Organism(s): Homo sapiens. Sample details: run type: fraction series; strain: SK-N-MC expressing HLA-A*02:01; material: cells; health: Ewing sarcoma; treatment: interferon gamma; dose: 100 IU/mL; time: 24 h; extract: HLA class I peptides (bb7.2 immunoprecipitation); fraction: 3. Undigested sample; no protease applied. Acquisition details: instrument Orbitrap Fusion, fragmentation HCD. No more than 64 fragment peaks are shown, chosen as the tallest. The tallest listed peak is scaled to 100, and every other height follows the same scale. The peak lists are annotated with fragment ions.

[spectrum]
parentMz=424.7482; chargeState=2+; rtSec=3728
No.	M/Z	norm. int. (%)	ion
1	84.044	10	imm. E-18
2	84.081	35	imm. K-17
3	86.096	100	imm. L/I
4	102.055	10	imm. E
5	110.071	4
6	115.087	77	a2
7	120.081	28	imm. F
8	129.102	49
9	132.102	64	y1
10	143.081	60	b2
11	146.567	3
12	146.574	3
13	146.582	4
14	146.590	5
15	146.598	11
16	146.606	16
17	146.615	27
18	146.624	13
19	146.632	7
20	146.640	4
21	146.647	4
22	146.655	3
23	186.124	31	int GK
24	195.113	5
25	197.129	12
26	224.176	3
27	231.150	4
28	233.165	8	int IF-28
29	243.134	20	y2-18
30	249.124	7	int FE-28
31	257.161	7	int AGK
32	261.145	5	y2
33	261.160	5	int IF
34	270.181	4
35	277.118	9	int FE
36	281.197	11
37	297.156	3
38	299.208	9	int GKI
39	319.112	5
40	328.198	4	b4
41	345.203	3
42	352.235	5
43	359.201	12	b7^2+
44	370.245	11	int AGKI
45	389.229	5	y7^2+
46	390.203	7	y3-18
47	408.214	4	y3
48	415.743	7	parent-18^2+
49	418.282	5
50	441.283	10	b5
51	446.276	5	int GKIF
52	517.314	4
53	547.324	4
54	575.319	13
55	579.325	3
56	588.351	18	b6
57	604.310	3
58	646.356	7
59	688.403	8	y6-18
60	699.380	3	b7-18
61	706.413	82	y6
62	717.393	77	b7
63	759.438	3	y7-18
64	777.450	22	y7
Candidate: AAGKIFEI
How sure: high, 99%
Next best: n/a
Monoisotopic mass: 847.4804 Da; Precursor mass error: +1.8 ppm; Bonds covered: 6 of 7; Species: Homo sapiens; Neutral mass: 847.482 Da